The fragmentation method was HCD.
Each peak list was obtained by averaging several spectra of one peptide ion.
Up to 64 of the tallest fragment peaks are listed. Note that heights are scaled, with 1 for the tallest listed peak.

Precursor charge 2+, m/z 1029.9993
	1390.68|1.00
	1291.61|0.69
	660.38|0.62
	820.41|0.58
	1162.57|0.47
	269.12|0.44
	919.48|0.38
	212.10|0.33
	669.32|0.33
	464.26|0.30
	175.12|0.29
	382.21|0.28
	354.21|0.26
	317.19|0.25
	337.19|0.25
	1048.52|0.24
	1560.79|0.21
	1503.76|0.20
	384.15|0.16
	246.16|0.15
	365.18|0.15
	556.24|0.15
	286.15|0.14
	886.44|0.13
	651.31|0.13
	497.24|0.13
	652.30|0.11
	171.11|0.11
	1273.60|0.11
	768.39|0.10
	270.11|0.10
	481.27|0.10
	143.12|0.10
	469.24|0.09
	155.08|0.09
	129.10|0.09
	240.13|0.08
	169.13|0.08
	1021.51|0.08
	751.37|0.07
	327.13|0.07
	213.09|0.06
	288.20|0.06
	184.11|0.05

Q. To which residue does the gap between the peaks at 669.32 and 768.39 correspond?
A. Measured gap 99.07 versus residue mass 99.07: a match to valine (V).

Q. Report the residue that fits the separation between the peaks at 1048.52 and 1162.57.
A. That is a gap of 114.05, so it matches asparagine (N) (residue mass 114.04).

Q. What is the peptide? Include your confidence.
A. ATDPNGIVENEVC[Carbamidomethyl]PVFAAR - almost certain

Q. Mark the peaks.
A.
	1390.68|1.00 y(12)
	1291.61|0.69 y(11)
	660.38|0.62 y(6)
	820.41|0.58 y(7)
	1162.57|0.47 y(10)
	269.12|0.44 PNG internal
	919.48|0.38 y(8)
	212.10|0.33 PN internal
	669.32|0.33 b(7)
	464.26|0.30 y(4)
	175.12|0.29 y(1)
	382.21|0.28 PNGI internal
	354.21|0.26 none
	317.19|0.25 y(3)
	337.19|0.25 none
	1048.52|0.24 y(9)
	1560.79|0.21 y(14)
	1503.76|0.20 y(13)
	384.15|0.16 DPNG internal
	246.16|0.15 y(2)
	365.18|0.15 none
	556.24|0.15 b(6)
	286.15|0.14 none
	886.44|0.13 y(16)^2
	651.31|0.13 b(7)-H2O
	497.24|0.13 none
	652.30|0.11 b(7)-NH3
	171.11|0.11 GI internal
	1273.60|0.11 y(11)-H2O
	768.39|0.10 b(8)
	270.11|0.10 b(3)-H2O
	481.27|0.10 PNGIV internal
	143.12|0.10 GI-CO internal
	469.24|0.09 none
	155.08|0.09 b(2)-H2O
	129.10|0.09 none
	240.13|0.08 none
	169.13|0.08 none
	1021.51|0.08 none
	751.37|0.07 b(8)-NH3
	327.13|0.07 DPN internal
	213.09|0.06 DP internal
	288.20|0.06 none
	184.11|0.05 PN-CO internal